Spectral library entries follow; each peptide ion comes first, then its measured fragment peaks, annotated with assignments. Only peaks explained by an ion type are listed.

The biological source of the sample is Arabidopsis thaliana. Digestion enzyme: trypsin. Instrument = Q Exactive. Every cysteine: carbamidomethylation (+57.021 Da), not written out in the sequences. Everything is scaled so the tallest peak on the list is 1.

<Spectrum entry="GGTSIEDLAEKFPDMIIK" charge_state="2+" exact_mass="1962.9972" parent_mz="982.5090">
<mz_array>1548.812 1419.756 1304.734 1248.616 1191.650 1120.617 991.569 863.474 844.407 716.406 642.277 504.325 457.211 398.208 344.128 303.132 285.121 260.199 216.100 213.088 201.124 173.130 147.114 130.087 129.103 120.082</mz_array>
<intensity_array>0.46 0.40 0.34 0.52 0.72 0.42 0.45 0.74 0.19 1.00 0.18 0.48 0.19 0.31 0.30 0.21 0.62 0.59 0.18 0.21 0.19 0.17 0.64 0.28 0.66 0.50</intensity_array>
<assignment>"y13+" "y12+" "y11+" "b12+" "y10+" "y9+" "y8+" "y7+" "b9+" "y6+" "b7-H2O+" "y4+" "internal-PDMI" "b5-H2O+" "internal-PDM" "b4+" "b4-H2O+" "y2+" "b3+" "internal-PD" "internal-SI" "internal-SI-CO" "y1+" "y1-NH3+" "y1-H2O+" "F immonium"</assignment>
</Spectrum>
Conf.: firm

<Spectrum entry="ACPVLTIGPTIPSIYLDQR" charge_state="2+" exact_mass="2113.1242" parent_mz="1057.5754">
<mz_array>1573.873 1472.812 1359.738 1302.716 991.529 624.323 541.284 428.197 310.214 303.179 232.076 211.145 201.125 197.130 183.150 175.120 169.135 136.077</mz_array>
<intensity_array>0.30 0.18 1.00 0.56 0.34 0.20 0.17 0.19 0.31 0.47 0.20 0.30 0.15 0.31 0.22 0.35 0.24 0.23</intensity_array>
<assignment>"y14+" "y13+" "y12+" "y11+" "y8+" "b6-H2O+" "b5+" "b4+" "internal-PVL" "y2+" "b2+" "internal-IP" "internal-SI" "internal-PV" "internal-IP-CO" "y1+" "internal-PV-CO" "Y immonium"</assignment>
</Spectrum>
Conf.: firm